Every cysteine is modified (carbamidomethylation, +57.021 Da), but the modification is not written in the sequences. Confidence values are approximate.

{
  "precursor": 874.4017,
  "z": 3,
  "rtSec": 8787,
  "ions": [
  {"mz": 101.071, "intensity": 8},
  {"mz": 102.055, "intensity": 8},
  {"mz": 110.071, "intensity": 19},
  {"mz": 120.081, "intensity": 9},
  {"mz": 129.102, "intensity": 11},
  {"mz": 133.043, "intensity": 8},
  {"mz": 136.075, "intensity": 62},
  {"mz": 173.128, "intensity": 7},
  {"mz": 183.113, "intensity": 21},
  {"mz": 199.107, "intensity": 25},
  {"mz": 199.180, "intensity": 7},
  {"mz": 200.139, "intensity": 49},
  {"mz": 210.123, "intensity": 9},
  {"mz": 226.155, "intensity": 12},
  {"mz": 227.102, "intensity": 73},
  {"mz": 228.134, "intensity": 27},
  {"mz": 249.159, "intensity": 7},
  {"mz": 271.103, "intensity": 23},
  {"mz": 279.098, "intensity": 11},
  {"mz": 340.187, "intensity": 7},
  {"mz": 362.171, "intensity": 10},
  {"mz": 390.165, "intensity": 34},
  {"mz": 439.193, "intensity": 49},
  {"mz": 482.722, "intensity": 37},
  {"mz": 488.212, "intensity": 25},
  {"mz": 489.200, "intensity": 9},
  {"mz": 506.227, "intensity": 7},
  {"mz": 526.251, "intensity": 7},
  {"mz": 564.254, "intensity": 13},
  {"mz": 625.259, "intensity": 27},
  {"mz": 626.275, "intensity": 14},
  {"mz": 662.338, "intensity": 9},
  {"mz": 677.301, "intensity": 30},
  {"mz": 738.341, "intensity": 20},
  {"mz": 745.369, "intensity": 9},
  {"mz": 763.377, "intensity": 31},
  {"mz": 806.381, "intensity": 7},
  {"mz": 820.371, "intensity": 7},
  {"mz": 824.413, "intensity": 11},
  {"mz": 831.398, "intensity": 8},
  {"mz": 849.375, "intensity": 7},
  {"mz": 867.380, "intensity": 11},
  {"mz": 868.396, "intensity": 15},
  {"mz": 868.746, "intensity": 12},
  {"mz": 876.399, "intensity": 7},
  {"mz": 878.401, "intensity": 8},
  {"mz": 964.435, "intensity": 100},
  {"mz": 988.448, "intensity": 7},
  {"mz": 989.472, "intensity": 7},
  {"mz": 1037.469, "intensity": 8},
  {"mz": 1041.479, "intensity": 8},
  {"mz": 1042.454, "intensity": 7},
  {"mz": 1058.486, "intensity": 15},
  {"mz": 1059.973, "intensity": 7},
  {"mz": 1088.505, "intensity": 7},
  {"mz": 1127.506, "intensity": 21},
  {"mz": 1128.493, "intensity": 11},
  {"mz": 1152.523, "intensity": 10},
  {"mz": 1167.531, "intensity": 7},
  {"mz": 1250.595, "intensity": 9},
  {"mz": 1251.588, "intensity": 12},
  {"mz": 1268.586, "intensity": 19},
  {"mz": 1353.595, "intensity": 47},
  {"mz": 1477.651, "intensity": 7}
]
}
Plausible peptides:
1. QVYDPKYCLTPEYPELGEPAHN(deam) (0.99)
Elemental formula: C118H169N27O39S
Calculated monoisotopic mass: 2620.1792 Da
Mass error: +1.6 ppm
Bond coverage: 10 of 21
From protein: Calponin-1 (CNN1, P51911)
Species: Homo sapiens
Order not shown by the fragments: Q1-V2, Y3-D4, P5-T10, P11-E12, G17-E18, P19-A20, H21-N22
Peak assignments:
a1+ 101.07
immonium E 102.06
immonium H 110.07
immonium C(cam) 133.04
immonium Y 136.08
TP internal 199.11
a2+ 200.14
b2-H2O+ 210.12
PK internal 226.16
PE internal 227.10
b2+ 228.13
y2+ 271.10
YD internal 279.10
PEL internal 340.19
PEY internal 390.17
y4+ 439.19
y9++ 482.72
b4-H2O+ 488.21
b4-NH3+ 489.20
b4+ 506.23
PELGE internal 526.25
y10++ 564.25
y6+ 625.26
y12++ 677.30
y7+ 738.34
PKYCLT internal 763.38
b13-H2O++ 820.37
y8-H2O+ 849.38
y8+ 867.38
parent-H2O+++ 868.40
y9+ 964.44
y18++ 1058.49
y10+ 1127.51
b10-H2O+ 1250.60
b10-H2O+ 13C 1251.59
b10+ 1268.59
y12+ 1353.60

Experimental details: Biological source: Homo sapiens. The sample: material: prostate tissue (FFPE radical prostatectomy); extract: whole cell protein extract, SAX fractionated; method: Super-SILAC spike-in reference, Q Exactive. The method of fragmentation was HCD.